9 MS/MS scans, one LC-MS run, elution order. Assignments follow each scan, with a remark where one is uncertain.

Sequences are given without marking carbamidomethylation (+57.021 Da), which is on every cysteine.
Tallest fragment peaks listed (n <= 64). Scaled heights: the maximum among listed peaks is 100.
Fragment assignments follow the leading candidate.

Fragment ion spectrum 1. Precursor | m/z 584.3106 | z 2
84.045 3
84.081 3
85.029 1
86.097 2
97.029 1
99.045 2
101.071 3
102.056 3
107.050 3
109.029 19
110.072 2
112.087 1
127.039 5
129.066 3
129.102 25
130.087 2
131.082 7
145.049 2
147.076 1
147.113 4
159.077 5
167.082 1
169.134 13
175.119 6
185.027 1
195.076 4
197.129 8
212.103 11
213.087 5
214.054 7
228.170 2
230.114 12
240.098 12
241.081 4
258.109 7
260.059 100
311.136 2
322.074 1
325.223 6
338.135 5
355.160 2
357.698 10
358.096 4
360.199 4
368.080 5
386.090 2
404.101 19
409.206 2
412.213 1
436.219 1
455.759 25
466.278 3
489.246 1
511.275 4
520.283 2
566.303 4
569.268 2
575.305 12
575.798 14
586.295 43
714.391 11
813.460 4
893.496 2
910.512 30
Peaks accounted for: 175.119 (y(1) +R) | 360.199 (y(3) +QG) | 489.246 (y(4) +E) | 586.295 (y(5) +P) | 714.391 (y(6) +K) | 357.698 (y(6)++) | 813.460 (y(7) +V) | 910.512 (y(8) +P) | 455.759 (y(8)++) | 520.283 (y(9)++ +E) | 258.109 (b(2) +QE) | 355.160 (b(3) +P) | 569.268 (y(5)-NH3) | 511.275 (y(9)-H2O++) | 240.098 (b(2)-H2O) | 241.081 (b(2)-NH3) | 338.135 (b(3)-NH3) | 436.219 (b(4)-H2O) | 101.071 (a(1)) | 230.114 (a(2)) | 575.305 (precursor-H2O++) | 575.798 (precursor-NH3++) | 169.134 (int. PV-CO) | 197.129 (int. PV) | 228.170 (int. VK) | 325.223 (int. PVK) | 84.045 (imm(E-H2O)) | 84.081 (imm(K-NH3)) | 102.056 (imm(E)) | 112.087 (imm(R-NH3))
Candidate sequences: {"QEPVKPEQGR": "99%"}
Monoisotopic mass: 1166.6044 Da | Precursor neutral mass: 1166.607 Da | Stretches of unproven order: Q8-G9

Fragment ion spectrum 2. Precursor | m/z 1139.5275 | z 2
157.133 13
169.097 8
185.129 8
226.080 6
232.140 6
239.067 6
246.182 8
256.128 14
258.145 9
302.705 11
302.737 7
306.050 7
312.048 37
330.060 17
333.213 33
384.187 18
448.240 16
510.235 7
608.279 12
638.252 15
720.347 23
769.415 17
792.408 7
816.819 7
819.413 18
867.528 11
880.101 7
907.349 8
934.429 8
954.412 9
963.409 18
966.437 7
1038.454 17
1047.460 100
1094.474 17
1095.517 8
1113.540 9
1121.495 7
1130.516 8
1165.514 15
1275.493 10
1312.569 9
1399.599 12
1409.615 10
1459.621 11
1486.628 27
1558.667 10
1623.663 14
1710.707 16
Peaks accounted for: 246.182 (y(2) +VK) | 333.213 (y(3) +S) | 448.240 (y(4) +D) | 720.347 (y(7) +SNA) | 819.413 (y(8) +V) | 1094.474 (y(10) +CD) | 1165.514 (y(11) +A) | 1312.569 (y(12) +F) | 1399.599 (y(13) +S) | 1486.628 (y(14) +S) | 1710.707 (y(16) +SH) | 963.409 (y(18)++ +SQ) | 1047.460 (y(20)++ +PA) | 185.129 (b(2) +AL) | 792.408 (b(8)) | 1113.540 (b(11) +SSF) | 1459.621 (b(14) +ACD) | 1558.667 (b(15) +V) | 954.412 (y(18)-H2O++) | 1038.454 (y(20)-H2O++) | 1095.517 (b(11)-H2O) | 157.133 (a(2)) | 1130.516 (precursor-H2O++) | 169.097 (int. PA) | 256.128 (int. PAS) | 384.187 (int. PASQ) | 608.279 (int. PASQSH)
Candidate sequences: {"ALPASQSHSSFACDVSNADSVK": "99%"}
Monoisotopic mass: 2277.0332 Da | Precursor neutral mass: 2277.040 Da | Stretches of unproven order: A1-L2, P3-A4, S5-Q6, S7-H8, C13-D14, S16-A18, V21-K22

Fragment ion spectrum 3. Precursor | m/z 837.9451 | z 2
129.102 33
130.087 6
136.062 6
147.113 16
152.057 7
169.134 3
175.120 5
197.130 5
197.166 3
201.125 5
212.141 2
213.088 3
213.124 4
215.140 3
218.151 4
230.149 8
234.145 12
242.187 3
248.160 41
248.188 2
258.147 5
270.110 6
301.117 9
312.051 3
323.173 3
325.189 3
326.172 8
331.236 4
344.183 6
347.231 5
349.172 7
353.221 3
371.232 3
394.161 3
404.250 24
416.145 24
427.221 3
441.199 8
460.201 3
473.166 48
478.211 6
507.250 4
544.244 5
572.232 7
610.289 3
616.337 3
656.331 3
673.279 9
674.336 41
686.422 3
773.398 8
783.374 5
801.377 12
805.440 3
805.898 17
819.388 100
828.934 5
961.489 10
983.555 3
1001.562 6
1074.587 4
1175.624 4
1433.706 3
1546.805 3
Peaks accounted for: 147.113 (y(1) +K) | 234.145 (y(2) +S) | 349.172 (y(3) +D) | 478.211 (y(4) +E) | 674.336 (y(6) +PV) | 773.398 (y(7) +V) | 961.489 (y(9) +ST) | 1074.587 (y(10) +L) | 1175.624 (y(11) +T) | 1433.706 (y(13) +EE) | 1546.805 (y(14) +L) | 242.187 (b(2) +KL) | 371.232 (b(3) +E) | 1001.562 (b(9)) | 129.102 (y(1)-H2O) | 130.087 (y(1)-NH3) | 460.201 (y(4)-H2O) | 656.331 (y(6)-H2O) | 353.221 (b(3)-H2O) | 983.555 (b(9)-H2O) | 828.934 (precursor-H2O++) | 326.172 (int. PVE) | 344.183 (int. ETL) | 441.199 (int. PVED)
Candidate sequences: {"KLEETLSTVPVEDSK": "99%"}
Monoisotopic mass: 1673.8723 Da | Precursor neutral mass: 1673.876 Da | Stretches of unproven order: S7-T8, P10-V11

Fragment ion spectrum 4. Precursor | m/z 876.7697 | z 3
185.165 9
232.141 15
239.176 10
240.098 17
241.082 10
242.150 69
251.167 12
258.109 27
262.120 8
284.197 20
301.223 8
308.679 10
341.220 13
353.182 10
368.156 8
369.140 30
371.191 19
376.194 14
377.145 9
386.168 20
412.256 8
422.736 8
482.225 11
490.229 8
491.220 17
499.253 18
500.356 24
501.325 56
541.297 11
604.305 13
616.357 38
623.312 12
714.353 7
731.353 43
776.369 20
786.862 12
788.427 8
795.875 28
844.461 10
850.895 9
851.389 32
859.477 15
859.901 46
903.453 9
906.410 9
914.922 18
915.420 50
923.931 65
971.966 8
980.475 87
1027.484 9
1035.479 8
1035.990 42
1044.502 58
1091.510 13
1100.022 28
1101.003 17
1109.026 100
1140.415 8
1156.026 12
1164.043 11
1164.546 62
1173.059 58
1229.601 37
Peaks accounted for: 232.141 (y(2) +GR) | 501.325 (y(4) +IR) | 251.167 (y(4)++) | 616.357 (y(5) +D) | 308.679 (y(5)++) | 844.461 (y(7) +LD) | 422.736 (y(7)++) | 623.312 (y(11)++) | 731.353 (y(13)++ +SE) | 795.875 (y(14)++ +E) | 859.901 (y(15)++ +Q) | 923.931 (y(16)++ +Q) | 980.475 (y(17)++ +L) | 1044.502 (y(18)++ +Q) | 1109.026 (y(19)++ +E) | 1173.059 (y(20)++ +Q) | 1229.601 (y(21)++ +I) | 284.197 (b(3) +AVI) | 412.256 (b(4) +Q) | 541.297 (b(5) +E) | 714.353 (y(6)-NH3) | 786.862 (y(14)-H2O++) | 850.895 (y(15)-H2O++) | 851.389 (y(15)-NH3++) | 914.922 (y(16)-H2O++) | 915.420 (y(16)-NH3++) | 971.966 (y(17)-NH3++) | 1035.990 (y(18)-NH3++) | 1100.022 (y(19)-H2O++) | 1164.043 (y(20)-H2O++) | 1164.546 (y(20)-NH3++) | 240.098 (int. QE-H2O) | 242.150 (int. IQ) | 258.109 (int. QE) | 341.220 (int. VIQ) | 353.182 (int. IQE-H2O) | 368.156 (int. QEQ-H2O) | 371.191 (int. IQE) | 386.168 (int. QEQ) | 499.253 (int. IQEQ)
Candidate sequences: {"AVIQEQLQQESENSAELDDIRGR": "99%"}
Monoisotopic mass: 2627.2787 Da | Precursor neutral mass: 2627.287 Da | Stretches of unproven order: A1-V2, S11-E12, N13-E16, L17-D18, I20-R21, G22-R23

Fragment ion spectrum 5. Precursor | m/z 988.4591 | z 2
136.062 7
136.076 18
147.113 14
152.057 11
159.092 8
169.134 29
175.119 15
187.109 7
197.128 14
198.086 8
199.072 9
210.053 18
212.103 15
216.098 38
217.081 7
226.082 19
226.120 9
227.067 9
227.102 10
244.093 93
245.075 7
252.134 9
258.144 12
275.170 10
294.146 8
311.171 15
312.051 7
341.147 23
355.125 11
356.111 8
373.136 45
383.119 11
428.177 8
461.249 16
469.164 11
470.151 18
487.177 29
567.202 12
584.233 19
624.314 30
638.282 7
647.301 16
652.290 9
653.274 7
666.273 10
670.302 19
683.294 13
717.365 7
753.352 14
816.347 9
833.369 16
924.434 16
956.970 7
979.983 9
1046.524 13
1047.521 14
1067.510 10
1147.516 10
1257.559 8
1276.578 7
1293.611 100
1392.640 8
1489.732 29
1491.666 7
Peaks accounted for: 147.113 (y(1) +K) | 275.170 (y(2) +Q) | 461.249 (y(3) +W) | 624.314 (y(4) +Y) | 753.352 (y(5) +E) | 1067.510 (y(8) +NSL) | 1293.611 (y(10) +PE) | 647.301 (y(10)++) | 1489.732 (y(12) +PV) | 244.093 (b(2) +NE) | 373.136 (b(3) +E) | 487.177 (b(4) +N) | 584.233 (b(5) +P) | 683.294 (b(6) +V) | 258.144 (y(2)-NH3) | 1276.578 (y(10)-NH3) | 226.082 (b(2)-H2O) | 227.067 (b(2)-NH3) | 355.125 (b(3)-H2O) | 356.111 (b(3)-NH3) | 469.164 (b(4)-H2O) | 470.151 (b(4)-NH3) | 567.202 (b(5)-NH3) | 666.273 (b(6)-NH3) | 216.098 (a(2)) | 169.134 (int. PV-CO) | 197.128 (int. PV) | 212.103 (int. NP) | 227.102 (int. PE) | 311.171 (int. NPV) | 341.147 (int. ENP) | 428.177 (int. PENS) | 670.302 (int. PENSLE) | 136.076 (imm(Y)) | 159.092 (imm(W))
Candidate sequences: {"NEENPVPENSLEYWQK": "99%"}
Monoisotopic mass: 1974.8959 Da | Precursor neutral mass: 1974.904 Da | Stretches of unproven order: N1-E2, P7-E8, N9-L11

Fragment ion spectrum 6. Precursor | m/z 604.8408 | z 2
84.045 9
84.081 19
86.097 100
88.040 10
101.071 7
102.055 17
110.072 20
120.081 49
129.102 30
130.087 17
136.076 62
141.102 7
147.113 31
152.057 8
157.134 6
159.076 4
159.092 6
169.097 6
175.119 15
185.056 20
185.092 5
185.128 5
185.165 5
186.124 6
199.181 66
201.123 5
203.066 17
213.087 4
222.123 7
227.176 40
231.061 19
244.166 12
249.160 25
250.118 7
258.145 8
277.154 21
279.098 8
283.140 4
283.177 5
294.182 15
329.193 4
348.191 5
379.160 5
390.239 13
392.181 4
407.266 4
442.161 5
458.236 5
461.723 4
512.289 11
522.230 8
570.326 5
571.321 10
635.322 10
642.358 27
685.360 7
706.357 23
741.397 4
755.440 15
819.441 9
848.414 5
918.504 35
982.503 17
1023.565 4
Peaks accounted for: 175.119 (y(1) +R) | 522.230 (y(4) +EM(ox)A) | 635.322 (y(5) +I) | 706.357 (y(6) +A) | 819.441 (y(7) +L) | 982.503 (y(8) +Y) | 227.176 (b(2) +II) | 390.239 (b(3) +Y) | 329.193 (y(3)-CH4SO) | 458.236 (y(4)-CH4SO) | 571.321 (y(5)-CH4SO) | 642.358 (y(6)-CH4SO) | 755.440 (y(7)-CH4SO) | 918.504 (y(8)-CH4SO) | 199.181 (a(2)) | 348.191 (int. YLA) | 84.045 (imm(E-H2O)) | 86.097 (imm(L/I)) | 102.055 (imm(E)) | 136.076 (imm(Y))
Candidate sequences: {"IIYLAIEM(ox)AR": "99%"}
Monoisotopic mass: 1207.6635 Da | Precursor neutral mass: 1207.667 Da | Stretches of unproven order: E7-A9

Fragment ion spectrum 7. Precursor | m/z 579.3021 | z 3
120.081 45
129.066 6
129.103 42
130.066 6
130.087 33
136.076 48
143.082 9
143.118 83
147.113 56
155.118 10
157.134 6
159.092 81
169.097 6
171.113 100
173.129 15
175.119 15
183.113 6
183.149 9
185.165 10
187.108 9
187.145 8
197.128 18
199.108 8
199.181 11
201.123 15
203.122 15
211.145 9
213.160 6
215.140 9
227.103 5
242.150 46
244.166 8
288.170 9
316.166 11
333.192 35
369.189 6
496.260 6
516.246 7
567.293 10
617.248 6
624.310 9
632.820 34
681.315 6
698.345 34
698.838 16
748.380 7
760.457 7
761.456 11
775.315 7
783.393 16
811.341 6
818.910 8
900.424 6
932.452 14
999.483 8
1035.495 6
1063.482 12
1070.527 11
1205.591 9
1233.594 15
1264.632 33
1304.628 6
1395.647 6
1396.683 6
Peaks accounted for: 147.113 (y(1) +K) | 333.192 (y(2) +W) | 496.260 (y(3) +Y) | 567.293 (y(4) +A) | 1264.632 (y(10)) | 632.820 (y(10)++) | 698.345 (y(11)++ +M) | 783.393 (y(13)++ +AV) | 818.910 (y(14)++ +A) | 171.113 (b(2) +VA) | 242.150 (b(3) +A) | 129.103 (y(1)-H2O) | 130.087 (y(1)-NH3) | 316.166 (y(2)-NH3) | 624.310 (y(10)-NH3++) | 143.118 (a(2)) | 143.082 (int. AA) | 187.145 (int. TL-CO) | 197.128 (int. TL-H2O) | 199.108 (int. PT) | 215.140 (int. TL) | 136.076 (imm(Y)) | 159.092 (imm(W))
Candidate sequences: {"VAAVMPTLRDDAYWK": "99%"}
Monoisotopic mass: 1734.8763 Da | Precursor neutral mass: 1734.884 Da | Stretches of unproven order: P6-D11

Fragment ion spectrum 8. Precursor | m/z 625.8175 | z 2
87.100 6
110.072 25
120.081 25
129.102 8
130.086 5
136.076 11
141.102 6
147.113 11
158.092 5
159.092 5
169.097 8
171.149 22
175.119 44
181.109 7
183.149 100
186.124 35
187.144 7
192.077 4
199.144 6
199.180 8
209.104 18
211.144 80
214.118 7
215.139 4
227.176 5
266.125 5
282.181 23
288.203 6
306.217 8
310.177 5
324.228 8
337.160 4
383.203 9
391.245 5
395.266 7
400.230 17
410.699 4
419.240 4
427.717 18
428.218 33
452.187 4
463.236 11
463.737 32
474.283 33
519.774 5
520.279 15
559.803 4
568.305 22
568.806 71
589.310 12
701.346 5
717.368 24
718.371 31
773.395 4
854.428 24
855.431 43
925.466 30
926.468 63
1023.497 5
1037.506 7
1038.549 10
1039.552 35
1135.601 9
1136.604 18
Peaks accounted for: 147.113 (y(1) +K) | 1037.506 (y(9)) | 1136.604 (y(10) +V) | 568.806 (y(10)++) | 214.118 (b(2) +NV) | 129.102 (y(1)-H2O) | 130.086 (y(1)-NH3) | 186.124 (a(2)) | 120.081 (imm(F))
Candidate sequences: {"NVTEDVDAFLK": "50%", "KIGCGNFGELR": "5%", "none of these": "45%"}
The evidence is split between these peptides.
Precursor neutral mass: 1249.620 Da

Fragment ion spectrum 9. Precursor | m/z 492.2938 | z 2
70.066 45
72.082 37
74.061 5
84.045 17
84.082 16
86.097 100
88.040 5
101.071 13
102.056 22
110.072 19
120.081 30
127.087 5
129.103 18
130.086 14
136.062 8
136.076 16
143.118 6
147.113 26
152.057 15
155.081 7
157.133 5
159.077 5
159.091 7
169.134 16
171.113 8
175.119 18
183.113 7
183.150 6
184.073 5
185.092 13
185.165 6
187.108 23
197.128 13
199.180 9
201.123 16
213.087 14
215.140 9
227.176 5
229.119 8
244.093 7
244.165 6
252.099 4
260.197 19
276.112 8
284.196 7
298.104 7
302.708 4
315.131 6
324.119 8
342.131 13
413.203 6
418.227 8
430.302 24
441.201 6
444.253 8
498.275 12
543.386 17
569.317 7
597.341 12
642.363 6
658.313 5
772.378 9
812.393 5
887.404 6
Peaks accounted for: 147.113 (y(1) +K) | 260.197 (y(2) +L) | 430.302 (y(4) +GI) | 543.386 (y(5) +I) | 213.087 (b(2) +(pyro)-QT) | 342.131 (b(3) +E) | 441.201 (b(4) +V) | 129.103 (y(1)-H2O) | 130.086 (y(1)-NH3) | 324.119 (b(3)-H2O) | 84.045 (a(1)) | 185.092 (a(2)) | 413.203 (a(4)) | 284.196 (int. IGI) | 72.082 (imm(V)) | 74.061 (imm(T)) | 84.082 (imm(K-NH3)) | 86.097 (imm(L/I)) | 101.071 (imm(Q)) | 102.056 (imm(E))
Candidate sequences: {"(pyro)-QTEVIGILK": "99%"}
Monoisotopic mass: 982.5699 Da | Precursor neutral mass: 982.573 Da | Stretches of unproven order: Q1-T2, G6-I7

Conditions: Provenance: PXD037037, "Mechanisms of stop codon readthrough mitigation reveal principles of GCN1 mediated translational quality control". Species listed for the study: Caenorhabditis elegans and Homo sapiens. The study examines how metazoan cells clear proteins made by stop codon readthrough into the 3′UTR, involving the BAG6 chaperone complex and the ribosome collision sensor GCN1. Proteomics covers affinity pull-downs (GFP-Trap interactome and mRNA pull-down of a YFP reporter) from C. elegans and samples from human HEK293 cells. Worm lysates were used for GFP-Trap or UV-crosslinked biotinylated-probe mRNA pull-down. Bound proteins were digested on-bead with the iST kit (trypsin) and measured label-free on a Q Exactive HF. Proteolysis: trypsin. Instrument = Q Exactive HF; fragmentation = HCD.